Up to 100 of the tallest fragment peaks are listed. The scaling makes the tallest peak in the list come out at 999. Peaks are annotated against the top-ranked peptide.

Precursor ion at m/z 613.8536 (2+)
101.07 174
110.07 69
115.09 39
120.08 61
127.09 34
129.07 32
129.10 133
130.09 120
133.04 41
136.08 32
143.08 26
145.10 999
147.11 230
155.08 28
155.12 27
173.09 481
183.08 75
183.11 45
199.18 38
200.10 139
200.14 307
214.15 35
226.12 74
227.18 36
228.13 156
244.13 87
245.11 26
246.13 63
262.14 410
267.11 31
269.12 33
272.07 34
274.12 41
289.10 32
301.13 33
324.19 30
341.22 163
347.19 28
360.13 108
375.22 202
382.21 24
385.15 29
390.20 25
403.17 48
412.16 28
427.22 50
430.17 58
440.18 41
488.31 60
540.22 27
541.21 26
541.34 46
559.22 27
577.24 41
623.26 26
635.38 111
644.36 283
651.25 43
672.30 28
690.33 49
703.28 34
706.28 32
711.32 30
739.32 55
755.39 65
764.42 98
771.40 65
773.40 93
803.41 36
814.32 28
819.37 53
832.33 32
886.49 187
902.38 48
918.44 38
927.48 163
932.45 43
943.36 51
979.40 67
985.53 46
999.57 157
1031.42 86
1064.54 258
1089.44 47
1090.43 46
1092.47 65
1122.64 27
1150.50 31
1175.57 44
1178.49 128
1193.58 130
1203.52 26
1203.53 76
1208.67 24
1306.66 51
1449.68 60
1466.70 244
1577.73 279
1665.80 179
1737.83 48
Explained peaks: y(1) (147.11), y(3) (347.19), y(6) (644.36), y(7) (773.40), y(8) (886.49), y(9) (999.57), b(2) (228.13), b(3) (341.22), y(1)-H2O (129.10), y(1)-NH3 (130.09), y(7)-H2O (755.39), b(3)-NH3 (324.19), a(2) (200.14)
Ranking:
1. NLLLEPSLEAK	99%
PTMs: none; Molecular formula: C55H95N13O18; Error: +0.7 ppm; Share of listed intensity explained: 21%; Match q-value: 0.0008

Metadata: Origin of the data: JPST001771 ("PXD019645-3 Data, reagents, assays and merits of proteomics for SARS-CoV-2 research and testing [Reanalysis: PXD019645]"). Experimental condition: material: cells. Digestion protease: trypsin. The instrument in this experiment was Orbitrap Fusion Lumos.